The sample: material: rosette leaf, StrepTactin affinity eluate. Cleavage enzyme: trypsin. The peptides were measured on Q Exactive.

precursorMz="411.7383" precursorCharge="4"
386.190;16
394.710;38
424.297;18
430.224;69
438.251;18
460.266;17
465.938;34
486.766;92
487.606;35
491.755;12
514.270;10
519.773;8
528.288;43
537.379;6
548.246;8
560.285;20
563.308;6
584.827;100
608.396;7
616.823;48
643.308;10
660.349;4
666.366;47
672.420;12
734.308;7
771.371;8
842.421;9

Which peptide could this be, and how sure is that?
* AIKVIM(+15.99)LAQEEARR, probability 0.99

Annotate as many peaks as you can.
- 584.827: y10-CH4SO 2+
- 486.766: y8 2+
- 430.224: y7 2+
- 616.823: y10 2+
- 666.366: y11 2+
- 528.288: y9-CH4SO 2+
- 394.710: y6 2+
- 560.285: y9 2+
- 386.190: y6-NH3 2+
- 672.420: b6
- 514.270: y4-NH3
- 643.308: y5-NH3
- 842.421: y7-NH3
- 771.371: y6-NH3
- 660.349: y5

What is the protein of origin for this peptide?
Chaperone protein ClpC1, chloroplastic (CLPC1, Q9FI56), residues 102 to 115.

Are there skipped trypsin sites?
2, namely after K3 and R13.

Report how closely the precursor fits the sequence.
Against the calculated m/z of 411.7370, the error is +3.2 ppm.